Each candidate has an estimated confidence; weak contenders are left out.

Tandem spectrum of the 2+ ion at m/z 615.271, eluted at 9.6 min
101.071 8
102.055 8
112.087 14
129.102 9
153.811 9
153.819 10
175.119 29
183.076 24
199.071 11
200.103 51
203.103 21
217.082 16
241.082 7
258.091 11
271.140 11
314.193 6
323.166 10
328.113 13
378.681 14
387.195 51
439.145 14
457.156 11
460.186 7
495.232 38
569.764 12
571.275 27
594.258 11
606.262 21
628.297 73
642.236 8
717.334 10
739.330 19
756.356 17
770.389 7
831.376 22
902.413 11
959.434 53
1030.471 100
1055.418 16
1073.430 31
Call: (pyro)-QESEQGPC(cam)RR
Certainty: almost certain, 99%
Modified residues: cyclisation to pyroglutamate on the N-terminus and carbamidomethylation on C8
Theoretical neutral mass: 1228.5255 Da
Matched intensity: 50%
Cleavages seen: 6 of 9
From protein: Insulin-like growth factor-binding protein 5 (IGFBP5, P24593)
Residues: 185-194
Organism: Homo sapiens
Ion assignments: 101.071 -> imm(Q); 102.055 -> imm(E); 112.087 -> imm(R-NH3); 175.119 -> y1; 199.071 -> internal ES-H2O; 217.082 -> internal ES; 241.082 -> b2; 258.091 -> internal PC(cam); 314.193 -> y2-NH3; 323.166 -> y5²⁺; 328.113 -> b3; 378.681 -> y6-NH3²⁺; 387.195 -> y6²⁺; 439.145 -> b4-H2O; 457.156 -> b4; 495.232 -> y8²⁺; 571.275 -> y4-NH3; 606.262 -> precursor-H2O²⁺; 628.297 -> y5-NH3; 642.236 -> b6; 756.356 -> y6-NH3; 1055.418 -> b9
Probably mixed in: AQAGANTRPC(cam)PS (2+), giving 200.103 -> b2; 203.103 -> y2; 271.140 -> b3; 460.186 -> y4; 717.334 -> y6; 770.389 -> b8; 831.376 -> y7; 902.413 -> y8; 959.434 -> y9; 1030.471 -> y10

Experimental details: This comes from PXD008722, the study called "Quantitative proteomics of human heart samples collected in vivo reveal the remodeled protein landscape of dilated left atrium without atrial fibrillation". Sample origin: Homo sapiens. The enzyme used for digestion was trypsin. Fragment spectra were generated by HCD and measured on Q Exactive.